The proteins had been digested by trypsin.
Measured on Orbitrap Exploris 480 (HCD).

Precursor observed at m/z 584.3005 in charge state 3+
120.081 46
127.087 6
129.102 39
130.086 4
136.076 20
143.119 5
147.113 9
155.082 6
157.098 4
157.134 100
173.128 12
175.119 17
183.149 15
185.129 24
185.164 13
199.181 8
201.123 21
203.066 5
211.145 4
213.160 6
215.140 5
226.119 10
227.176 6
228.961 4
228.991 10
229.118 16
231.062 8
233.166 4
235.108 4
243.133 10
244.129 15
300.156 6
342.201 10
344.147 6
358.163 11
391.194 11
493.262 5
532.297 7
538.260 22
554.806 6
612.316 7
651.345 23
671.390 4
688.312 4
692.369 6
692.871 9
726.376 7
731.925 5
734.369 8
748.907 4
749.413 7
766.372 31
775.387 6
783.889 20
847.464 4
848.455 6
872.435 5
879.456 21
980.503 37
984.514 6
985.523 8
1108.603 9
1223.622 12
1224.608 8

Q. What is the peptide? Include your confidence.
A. AIDDIDKTIN[Deamidated]LFSER (prob. 0.99)

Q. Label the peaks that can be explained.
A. {"y1 +R": 175.119, "y3 +SE": 391.194, "y4 +F": 538.260, "y5 +L": 651.345, "y6 +N[Deamidated]": 766.372, "y7 +I": 879.456, "y8 +T": 980.503, "y9 +K": 1108.603, "y9^2": 554.806, "y10 +D": 1223.622, "y10^2": 612.316, "y12^2 +DI": 726.376, "y13^2 +D": 783.889, "b2 +AI": 185.129, "b3 +D": 300.156, "b8": 872.435, "b9 +I": 985.523, "b9^2": 493.262, "a2": 157.134, "int. ID-28": 201.123, "int. DD-28": 203.066, "int. TI": 215.140, "int. ID": 229.118, "int. DD": 231.062, "int. FS": 235.108, "int. DK": 244.129, "int. IN[Deamidated]L": 342.201, "int. IDD": 344.147, "immonium F": 120.081}

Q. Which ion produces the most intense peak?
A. Peak at m/z 157.134, assigned a2: the first 2 residues (AI), charge 1+, minus CO.

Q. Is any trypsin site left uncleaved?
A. Missed after K7; count 1.